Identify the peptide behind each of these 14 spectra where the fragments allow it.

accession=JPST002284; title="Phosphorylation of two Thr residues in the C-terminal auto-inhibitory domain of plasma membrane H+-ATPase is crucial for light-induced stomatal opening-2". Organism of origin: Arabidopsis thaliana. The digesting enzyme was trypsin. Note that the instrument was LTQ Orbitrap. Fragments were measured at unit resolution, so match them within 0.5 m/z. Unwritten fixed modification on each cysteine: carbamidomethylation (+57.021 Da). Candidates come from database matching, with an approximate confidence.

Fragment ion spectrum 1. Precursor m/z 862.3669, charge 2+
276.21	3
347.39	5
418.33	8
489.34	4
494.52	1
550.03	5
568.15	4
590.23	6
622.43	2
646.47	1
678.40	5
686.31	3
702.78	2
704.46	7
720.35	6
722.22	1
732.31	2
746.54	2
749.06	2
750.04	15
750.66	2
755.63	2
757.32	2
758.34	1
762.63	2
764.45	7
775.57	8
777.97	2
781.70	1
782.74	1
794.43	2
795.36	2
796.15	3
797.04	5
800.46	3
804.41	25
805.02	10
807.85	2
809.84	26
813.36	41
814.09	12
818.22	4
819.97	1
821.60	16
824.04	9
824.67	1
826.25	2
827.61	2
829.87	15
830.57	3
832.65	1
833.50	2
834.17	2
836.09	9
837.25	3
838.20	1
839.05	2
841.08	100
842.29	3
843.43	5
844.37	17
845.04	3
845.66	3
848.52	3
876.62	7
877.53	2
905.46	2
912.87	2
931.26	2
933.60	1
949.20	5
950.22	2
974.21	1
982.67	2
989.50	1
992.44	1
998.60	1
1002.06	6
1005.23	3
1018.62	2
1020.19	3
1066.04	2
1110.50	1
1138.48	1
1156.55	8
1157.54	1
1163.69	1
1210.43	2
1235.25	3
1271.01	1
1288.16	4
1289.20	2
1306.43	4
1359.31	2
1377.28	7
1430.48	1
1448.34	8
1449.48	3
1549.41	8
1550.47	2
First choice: [Acetyl]-SAS[Phospho]TVS[Phospho]ITANTAAATR
P(correct): 75%
Alternatives: [Acetyl]-S[Phospho]ASTVS[Phospho]ITANTAAATR (prob. 15%); [Acetyl]-SAST[Phospho]VS[Phospho]ITANTAAATR (prob. 10%)
Ion assignments for the leading candidate: y2 at 276.21, y3 at 347.39, y4 at 418.33, y5 at 489.34, b5 at 568.15, y6 at 590.23, y7-H2O at 686.31, y7 at 704.46, b7-H3PO4 at 750.04, y8 at 775.57, p-H3PO4^2 at 813.36, y9 at 876.62, y9 M+1 at 877.53, b8-H2O at 931.26, b8 at 949.20, b8 M+1 at 950.22, b9 at 1020.19, y11 at 1156.55, b12 at 1306.43, b15 at 1549.41, b15 M+1 at 1550.47

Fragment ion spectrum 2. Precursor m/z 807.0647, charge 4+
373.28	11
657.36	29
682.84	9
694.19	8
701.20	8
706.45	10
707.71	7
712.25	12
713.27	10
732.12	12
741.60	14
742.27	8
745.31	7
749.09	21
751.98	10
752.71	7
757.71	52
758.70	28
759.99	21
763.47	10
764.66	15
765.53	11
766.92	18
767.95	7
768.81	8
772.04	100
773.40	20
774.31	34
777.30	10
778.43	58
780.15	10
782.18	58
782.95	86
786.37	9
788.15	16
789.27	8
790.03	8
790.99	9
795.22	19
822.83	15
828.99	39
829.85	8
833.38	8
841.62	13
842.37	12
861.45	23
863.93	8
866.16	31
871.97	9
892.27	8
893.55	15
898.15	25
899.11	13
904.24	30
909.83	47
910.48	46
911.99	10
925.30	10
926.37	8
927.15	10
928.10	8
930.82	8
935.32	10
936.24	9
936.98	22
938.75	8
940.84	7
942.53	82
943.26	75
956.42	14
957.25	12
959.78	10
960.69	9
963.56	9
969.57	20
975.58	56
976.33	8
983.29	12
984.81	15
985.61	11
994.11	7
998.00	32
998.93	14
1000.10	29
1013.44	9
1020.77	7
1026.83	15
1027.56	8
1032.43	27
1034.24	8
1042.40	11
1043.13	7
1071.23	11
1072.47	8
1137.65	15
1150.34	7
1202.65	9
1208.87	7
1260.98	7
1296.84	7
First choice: MGLVNES[Phospho]DSEDSSEHDKDVDDEKYWSE
P(correct): 85%
Alternatives: MGLVNESDS[Phospho]EDSSEHDKDVDDEKYWSE (prob. 10%)
Ion assignments for the leading candidate: y5-H2O at 694.19, y5 at 712.25, b20^3 at 757.71, b14-H2O^2 at 772.04, p-H3PO4^4 at 782.95, y13^2 at 833.38, y14^2 or b16-H2O^2 at 898.15, y23^3 at 942.53, y7 at 956.42, y24^3 at 975.58, b25^3 at 998.00, b9 at 1013.44, y17^2 at 1042.40, y8 at 1071.23, y19^2 at 1150.34, b22-H3PO4^2 at 1208.87

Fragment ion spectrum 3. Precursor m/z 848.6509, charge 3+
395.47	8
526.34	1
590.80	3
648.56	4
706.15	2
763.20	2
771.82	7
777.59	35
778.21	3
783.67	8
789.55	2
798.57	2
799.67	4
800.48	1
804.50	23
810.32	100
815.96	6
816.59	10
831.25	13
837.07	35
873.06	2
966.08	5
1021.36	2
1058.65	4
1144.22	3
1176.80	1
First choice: EQGNGQGES[Phospho]S[Phospho]DDEFDSRGGTRR
P(correct): 90%
Ion assignments: y7^2 at 395.47, y10^2 at 590.80, y11^2 at 648.56, y20^3 at 763.20, b14-H3PO4^2 at 771.82, y16^2 at 966.08, y20^2 at 1144.22

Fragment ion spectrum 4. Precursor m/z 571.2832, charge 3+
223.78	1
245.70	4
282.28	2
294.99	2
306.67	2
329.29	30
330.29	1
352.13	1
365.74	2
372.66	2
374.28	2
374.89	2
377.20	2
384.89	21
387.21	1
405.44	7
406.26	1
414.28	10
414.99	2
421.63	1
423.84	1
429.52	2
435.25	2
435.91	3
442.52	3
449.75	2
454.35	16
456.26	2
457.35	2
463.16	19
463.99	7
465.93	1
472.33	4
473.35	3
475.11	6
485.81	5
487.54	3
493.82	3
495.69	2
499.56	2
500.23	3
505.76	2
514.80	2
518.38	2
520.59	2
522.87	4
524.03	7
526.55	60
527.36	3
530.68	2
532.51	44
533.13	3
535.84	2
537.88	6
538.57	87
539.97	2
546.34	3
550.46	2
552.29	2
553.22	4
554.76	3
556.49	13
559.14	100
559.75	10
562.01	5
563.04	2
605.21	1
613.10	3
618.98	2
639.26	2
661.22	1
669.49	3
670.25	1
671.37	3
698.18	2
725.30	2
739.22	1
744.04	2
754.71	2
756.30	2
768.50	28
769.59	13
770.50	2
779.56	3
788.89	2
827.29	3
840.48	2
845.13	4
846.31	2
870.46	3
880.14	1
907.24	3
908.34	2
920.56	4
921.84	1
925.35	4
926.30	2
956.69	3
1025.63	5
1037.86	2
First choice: VPCFS[Phospho]PRLLSTQAR
P(correct): 40%
Alternatives: VPCFSPRLLS[Phospho]TQAR (prob. 10%)
Ion assignments for the leading candidate: b7-NH3^2 at 454.35, b7^2 at 463.16, y4 at 475.11, b9-H3PO4^2 at 526.55, p-H3PO4^3 at 538.57, y5 at 562.01, y5 M+1 at 563.04

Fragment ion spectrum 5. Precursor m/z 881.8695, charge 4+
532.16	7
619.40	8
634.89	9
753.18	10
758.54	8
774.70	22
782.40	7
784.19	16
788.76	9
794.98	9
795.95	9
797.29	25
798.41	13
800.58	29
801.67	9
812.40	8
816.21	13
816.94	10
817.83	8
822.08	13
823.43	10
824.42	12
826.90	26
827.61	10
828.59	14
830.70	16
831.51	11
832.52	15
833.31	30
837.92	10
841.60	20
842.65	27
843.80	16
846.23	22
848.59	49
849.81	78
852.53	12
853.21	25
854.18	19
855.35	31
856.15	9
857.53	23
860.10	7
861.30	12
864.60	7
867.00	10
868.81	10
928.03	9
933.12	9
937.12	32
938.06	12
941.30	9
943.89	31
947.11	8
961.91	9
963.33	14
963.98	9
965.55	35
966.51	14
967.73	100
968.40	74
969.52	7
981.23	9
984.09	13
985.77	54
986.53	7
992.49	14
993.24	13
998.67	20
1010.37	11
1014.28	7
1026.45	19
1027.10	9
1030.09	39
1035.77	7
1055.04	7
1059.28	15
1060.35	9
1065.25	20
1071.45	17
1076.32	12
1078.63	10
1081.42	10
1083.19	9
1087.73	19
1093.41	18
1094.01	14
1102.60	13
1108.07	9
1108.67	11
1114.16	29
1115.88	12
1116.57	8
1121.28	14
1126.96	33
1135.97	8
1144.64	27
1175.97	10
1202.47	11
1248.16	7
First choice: ALESMMKDESDGGDGETES[Phospho]QRLDEEEQTVTK
P(correct): 40%
Alternatives: ALESMMKDESDGGDGET[Phospho]ESQRLDEEEQTVTK (prob. 25%); ALES[Phospho]MMKDESDGGDGETESQRLDEEEQTVTK (prob. 15%); ALESMMKDES[Phospho]DGGDGETESQRLDEEEQTVTK (prob. 10%)
Ion assignments for the leading candidate: b5 at 532.16, b16^2 at 826.90, p-H3PO4^4 at 857.53, y15^2 at 937.12, y8 at 963.33, y17^2 at 1030.09, y9 or y18-H2O^2 at 1078.63, b30^3 at 1126.96, y20^2 at 1144.64

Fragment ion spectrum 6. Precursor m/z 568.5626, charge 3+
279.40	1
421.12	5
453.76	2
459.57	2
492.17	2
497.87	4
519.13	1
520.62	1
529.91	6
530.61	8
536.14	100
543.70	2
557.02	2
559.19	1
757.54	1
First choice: DDDSRGNGYS[Phospho]PERR
P(correct): 40%
Alternatives: DDDS[Phospho]RGNGYSPERR (prob. 20%)
Ion assignments for the leading candidate: y11-H3PO4^3 at 421.12, y12^3 at 492.17, y13-H3PO4^3 at 497.87, y8^2 at 529.91, y13^3 at 530.61, p-H3PO4^3 at 536.14

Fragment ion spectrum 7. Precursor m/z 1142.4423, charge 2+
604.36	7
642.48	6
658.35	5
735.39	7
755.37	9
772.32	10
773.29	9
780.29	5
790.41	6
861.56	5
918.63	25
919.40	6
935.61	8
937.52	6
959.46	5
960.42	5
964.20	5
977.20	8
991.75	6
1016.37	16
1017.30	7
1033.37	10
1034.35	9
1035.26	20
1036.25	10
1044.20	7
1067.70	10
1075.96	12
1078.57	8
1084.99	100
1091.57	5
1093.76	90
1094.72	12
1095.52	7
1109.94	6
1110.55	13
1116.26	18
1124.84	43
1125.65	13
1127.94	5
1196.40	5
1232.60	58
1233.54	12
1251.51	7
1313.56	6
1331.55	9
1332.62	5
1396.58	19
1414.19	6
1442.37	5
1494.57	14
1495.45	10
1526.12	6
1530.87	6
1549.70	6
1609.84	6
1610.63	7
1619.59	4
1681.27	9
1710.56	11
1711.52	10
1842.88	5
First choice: QGTASETDYVTDGGSDSDSS[Phospho]PK
P(correct): 45%
Alternatives: QGTASETDYVTDGGS[Phospho]DSDSSPK (prob. 25%); QGTASETDYVTDGGSDS[Phospho]DSSPK (prob. 10%); QGTASETDYVTDGGSDSDS[Phospho]SPK (prob. 10%)
Ion assignments for the leading candidate: b7-NH3 at 658.35, b8-H2O at 772.32, b8 at 790.41, y9-H3PO4 at 861.56, y10-H3PO4 at 918.63, y9 at 959.46, y10 at 1016.37, y10 M+1 at 1017.30, y11-H3PO4 at 1033.37, b10-NH3 at 1035.26, b10-NH3 M+1 at 1036.25, y21^2 at 1078.57, p-H3PO4^2 at 1093.76, y12 at 1232.60, b12-NH3 at 1251.51, y13-H2O at 1313.56, y13 at 1331.55, y13 M+1 at 1332.62, y14-H3PO4 at 1396.58, y14 at 1494.57, y14 M+1 at 1495.45, y16 at 1710.56, y16 M+1 at 1711.52

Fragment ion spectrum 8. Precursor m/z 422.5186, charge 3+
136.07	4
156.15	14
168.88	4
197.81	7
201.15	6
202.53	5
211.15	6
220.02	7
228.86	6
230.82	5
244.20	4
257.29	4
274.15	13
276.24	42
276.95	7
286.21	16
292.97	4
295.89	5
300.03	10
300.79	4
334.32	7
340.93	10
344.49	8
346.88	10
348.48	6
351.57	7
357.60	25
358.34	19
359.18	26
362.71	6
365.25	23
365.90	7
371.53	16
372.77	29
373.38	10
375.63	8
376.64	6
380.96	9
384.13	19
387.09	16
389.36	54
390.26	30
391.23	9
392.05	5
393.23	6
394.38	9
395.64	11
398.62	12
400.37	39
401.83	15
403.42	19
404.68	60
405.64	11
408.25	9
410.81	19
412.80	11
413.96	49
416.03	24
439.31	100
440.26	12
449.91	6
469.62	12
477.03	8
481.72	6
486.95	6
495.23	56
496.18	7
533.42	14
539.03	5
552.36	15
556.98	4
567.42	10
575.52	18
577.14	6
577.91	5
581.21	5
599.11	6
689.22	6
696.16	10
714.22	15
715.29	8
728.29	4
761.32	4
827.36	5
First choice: S[Phospho]KSSEDIYTR
P(correct): 45%
Alternatives: SKS[Phospho]SEDIYTR (prob. 35%); SKSS[Phospho]EDIYTR (prob. 10%)
Ion assignments for the leading candidate: Imm-Y at 136.07, y2 at 276.24, b5^2 at 300.03, y5^2 at 334.32, b6^2 at 357.60, b7-H3PO4^2 or b3-H2O at 365.25, y6^2 at 398.62, b7^2 at 413.96, y3 at 439.31, y3 M+1 at 440.26, y4 at 552.36, b5 at 599.11, b6 at 714.22, b6 M+1 at 715.29, b7 at 827.36

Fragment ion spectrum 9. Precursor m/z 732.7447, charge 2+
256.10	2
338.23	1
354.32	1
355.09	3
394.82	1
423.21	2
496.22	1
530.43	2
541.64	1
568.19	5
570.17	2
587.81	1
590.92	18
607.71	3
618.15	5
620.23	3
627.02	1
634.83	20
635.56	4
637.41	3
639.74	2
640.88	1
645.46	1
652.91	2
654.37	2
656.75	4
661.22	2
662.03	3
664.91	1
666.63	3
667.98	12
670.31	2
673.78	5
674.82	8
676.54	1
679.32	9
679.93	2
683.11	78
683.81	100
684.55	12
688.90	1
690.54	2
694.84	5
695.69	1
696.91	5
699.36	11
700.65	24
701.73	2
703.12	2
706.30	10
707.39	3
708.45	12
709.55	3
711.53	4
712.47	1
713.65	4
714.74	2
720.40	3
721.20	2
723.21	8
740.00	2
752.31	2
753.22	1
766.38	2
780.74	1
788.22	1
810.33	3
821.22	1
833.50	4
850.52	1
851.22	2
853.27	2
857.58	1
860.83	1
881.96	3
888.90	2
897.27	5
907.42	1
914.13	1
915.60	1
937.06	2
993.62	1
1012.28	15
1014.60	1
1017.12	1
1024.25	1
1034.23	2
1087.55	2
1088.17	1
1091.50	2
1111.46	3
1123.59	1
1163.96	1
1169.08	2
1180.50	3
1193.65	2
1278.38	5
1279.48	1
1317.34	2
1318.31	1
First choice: SVS[Phospho]VDS[Phospho]CFM[Oxidation]EK
P(correct): 99%
Ion assignments: b3-H3PO4 at 256.10, b4-H3PO4 at 355.09, y3 at 423.21, b5 at 568.19, y9-H3PO4^2 at 590.92, b6-H3PO4 at 637.41, y9^2 at 639.74, p-H3PO4^2 at 683.81, y6 at 897.27, y7 at 1012.28, y8 at 1111.46, y9-H3PO4 at 1180.50, y9 at 1278.38

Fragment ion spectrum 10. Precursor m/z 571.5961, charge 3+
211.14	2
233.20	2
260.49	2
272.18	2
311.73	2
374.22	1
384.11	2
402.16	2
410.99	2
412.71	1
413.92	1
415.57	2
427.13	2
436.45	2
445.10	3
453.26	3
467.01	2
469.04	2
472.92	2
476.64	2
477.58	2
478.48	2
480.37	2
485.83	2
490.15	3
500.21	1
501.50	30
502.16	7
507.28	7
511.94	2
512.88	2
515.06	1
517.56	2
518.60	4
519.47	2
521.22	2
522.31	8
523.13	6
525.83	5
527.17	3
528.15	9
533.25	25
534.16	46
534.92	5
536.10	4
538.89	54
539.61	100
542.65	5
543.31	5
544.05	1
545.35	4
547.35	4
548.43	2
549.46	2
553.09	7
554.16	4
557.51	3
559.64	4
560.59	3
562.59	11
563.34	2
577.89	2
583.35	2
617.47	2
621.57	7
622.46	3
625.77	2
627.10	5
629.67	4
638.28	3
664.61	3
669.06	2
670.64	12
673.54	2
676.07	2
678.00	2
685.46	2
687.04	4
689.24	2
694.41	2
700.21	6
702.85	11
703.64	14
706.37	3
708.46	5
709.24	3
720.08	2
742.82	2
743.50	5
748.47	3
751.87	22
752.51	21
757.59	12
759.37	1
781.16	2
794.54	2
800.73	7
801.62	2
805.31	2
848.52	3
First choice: LPYSSDVNQS[Phospho]PNRR
P(correct): 75%
Alternatives: LPYSS[Phospho]DVNQSPNRR (prob. 20%)
Ion assignments for the leading candidate: b2 at 211.14, y13-H3PO4^3 or y12^3 at 501.50, y13-H2O^3 at 528.15, y13^3 at 534.16, p-H3PO4^3 at 538.89, y11^2 at 670.64, y12-H3PO4^2 at 702.85, y12^2 at 751.87

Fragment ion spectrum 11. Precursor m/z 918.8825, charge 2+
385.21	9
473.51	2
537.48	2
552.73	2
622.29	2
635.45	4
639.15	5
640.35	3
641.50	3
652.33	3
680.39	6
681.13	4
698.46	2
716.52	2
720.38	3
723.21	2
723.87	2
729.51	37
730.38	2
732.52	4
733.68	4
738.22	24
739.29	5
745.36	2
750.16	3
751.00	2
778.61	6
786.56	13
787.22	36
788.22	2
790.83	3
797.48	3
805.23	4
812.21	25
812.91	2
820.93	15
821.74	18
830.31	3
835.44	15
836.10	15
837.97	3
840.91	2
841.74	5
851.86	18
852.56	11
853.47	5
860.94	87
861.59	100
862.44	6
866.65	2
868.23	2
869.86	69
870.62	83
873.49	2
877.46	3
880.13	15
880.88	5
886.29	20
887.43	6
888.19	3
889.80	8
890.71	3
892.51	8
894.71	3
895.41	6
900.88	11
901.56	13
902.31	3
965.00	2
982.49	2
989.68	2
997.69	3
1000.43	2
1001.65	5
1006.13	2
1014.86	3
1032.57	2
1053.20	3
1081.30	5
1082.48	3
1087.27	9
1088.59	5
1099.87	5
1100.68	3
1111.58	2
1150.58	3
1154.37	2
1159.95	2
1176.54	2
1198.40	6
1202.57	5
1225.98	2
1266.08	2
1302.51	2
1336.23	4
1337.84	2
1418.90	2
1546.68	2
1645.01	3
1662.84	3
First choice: S[Phospho]PDRVDSFDVSS[Phospho]PIR
P(correct): 90%
Alternatives: S[Phospho]PDRVDSFDVS[Phospho]SPIR (prob. 10%)
Ion assignments for the leading candidate: y3 at 385.21, y10-H3PO4^2 at 552.73, y5 at 639.15, b6-H3PO4 at 652.33, y12-H3PO4^2 at 680.39, y12^2 at 729.51, y6 at 738.22, b6 at 750.16, b6 M+1 at 751.00, y13^2 at 787.22, y14^2 at 835.44, y7-NH3 at 836.10, p-H3PO4^2 at 869.86, b8-H3PO4 at 886.29, b8-H3PO4 M+1 at 887.43, b9-H2O at 1081.30, b9-H2O M+1 at 1082.48, y9 at 1087.27, b10 at 1198.40, y10 at 1202.57

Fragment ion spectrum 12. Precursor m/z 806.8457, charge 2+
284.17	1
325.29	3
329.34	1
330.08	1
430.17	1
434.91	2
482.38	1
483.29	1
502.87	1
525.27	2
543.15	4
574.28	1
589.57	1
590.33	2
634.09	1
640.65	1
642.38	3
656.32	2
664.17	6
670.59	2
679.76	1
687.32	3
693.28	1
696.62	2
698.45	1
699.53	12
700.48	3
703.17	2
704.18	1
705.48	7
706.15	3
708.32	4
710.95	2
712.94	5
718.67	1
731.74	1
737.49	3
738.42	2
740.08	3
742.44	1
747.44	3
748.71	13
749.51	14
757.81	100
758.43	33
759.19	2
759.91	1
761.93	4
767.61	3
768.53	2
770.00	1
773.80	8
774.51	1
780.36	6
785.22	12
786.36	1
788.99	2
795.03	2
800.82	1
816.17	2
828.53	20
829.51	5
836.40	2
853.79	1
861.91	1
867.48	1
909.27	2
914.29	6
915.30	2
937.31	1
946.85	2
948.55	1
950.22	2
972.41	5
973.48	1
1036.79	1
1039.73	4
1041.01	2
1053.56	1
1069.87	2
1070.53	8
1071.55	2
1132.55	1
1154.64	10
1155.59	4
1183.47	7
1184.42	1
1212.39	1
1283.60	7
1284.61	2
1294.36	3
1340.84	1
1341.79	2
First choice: TSIQIREPNDEGS[Phospho]S
P(correct): 50%
Alternatives: TSIQIREPNDEGSS[Phospho] (prob. 50%)
Ion assignments for the leading candidate: y11^2 at 656.32, y7-H3PO4 at 687.32, b6 at 699.53, b6 M+1 at 700.48, b13-H3PO4^2 at 705.48, y12^2 at 712.94, p-H3PO4^2 at 757.81, y7 at 785.22, y7 M+1 at 786.36, b7 at 828.53, b7 M+1 at 829.51, y8 at 914.29, y8 M+1 at 915.30, y9-H3PO4 at 972.41, y9-H3PO4 M+1 at 973.48, b9 at 1039.73, y9 at 1070.53, y9 M+1 at 1071.55, b10 at 1154.64, b10 M+1 at 1155.59, y10 at 1183.47, y10 M+1 at 1184.42, b11 at 1283.60, b11 M+1 at 1284.61

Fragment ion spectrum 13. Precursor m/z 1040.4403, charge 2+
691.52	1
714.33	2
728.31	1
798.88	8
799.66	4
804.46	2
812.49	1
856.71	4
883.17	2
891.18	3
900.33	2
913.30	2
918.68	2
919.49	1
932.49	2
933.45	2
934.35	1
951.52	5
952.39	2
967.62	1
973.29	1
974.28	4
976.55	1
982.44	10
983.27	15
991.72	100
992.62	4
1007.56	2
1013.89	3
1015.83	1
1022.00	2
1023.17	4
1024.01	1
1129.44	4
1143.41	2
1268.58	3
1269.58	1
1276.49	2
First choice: SNS[Phospho]DGRDAFVFLNNSNDK
P(correct): 55%
Alternatives: S[Phospho]NSDGRDAFVFLNNSNDK (prob. 45%)
Ion assignments for the leading candidate: b7-H3PO4 at 714.33, y14^2 at 798.88, b9-H3PO4 at 932.49, y8 at 951.52, y8 M+1 at 952.39, p-H3PO4^2 at 991.72, b10 at 1129.44, y11 at 1268.58, y11 M+1 at 1269.58

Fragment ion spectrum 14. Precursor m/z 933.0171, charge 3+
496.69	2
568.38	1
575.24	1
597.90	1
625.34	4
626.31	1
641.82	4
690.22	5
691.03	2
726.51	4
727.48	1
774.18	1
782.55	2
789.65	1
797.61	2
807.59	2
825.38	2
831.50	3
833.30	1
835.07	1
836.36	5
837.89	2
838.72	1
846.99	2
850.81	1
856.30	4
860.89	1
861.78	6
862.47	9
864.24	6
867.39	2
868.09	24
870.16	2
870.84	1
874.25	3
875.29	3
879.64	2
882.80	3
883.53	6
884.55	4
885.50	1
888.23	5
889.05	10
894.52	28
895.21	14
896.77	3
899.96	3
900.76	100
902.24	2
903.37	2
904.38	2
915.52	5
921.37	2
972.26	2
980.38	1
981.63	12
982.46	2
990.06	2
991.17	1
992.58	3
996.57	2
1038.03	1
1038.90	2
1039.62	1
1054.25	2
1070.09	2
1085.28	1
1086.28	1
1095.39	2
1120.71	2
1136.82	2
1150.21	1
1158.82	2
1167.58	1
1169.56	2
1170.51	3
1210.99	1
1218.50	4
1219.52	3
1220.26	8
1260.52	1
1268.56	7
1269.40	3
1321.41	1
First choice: TCTTEQDGNES[Phospho]DGKSDS[Phospho]VTGGAHQR
P(correct): 85%
Alternatives: TCTTEQDGNES[Phospho]DGKSDSVT[Phospho]GGAHQR (prob. 5%)
Ion assignments for the leading candidate: y6 at 625.34, y6 M+1 at 626.31, y7 at 726.51, y7 M+1 at 727.48, y15^2 at 831.50, b7 at 836.36, y9-H3PO4 or b16-H2O^2 at 894.52, p-H3PO4^3 at 900.76, b16^2 at 903.37, y18^2 at 981.63, y19-H3PO4^2 at 990.06, y9 at 992.58, y19^2 at 1038.90, y23^2 at 1268.56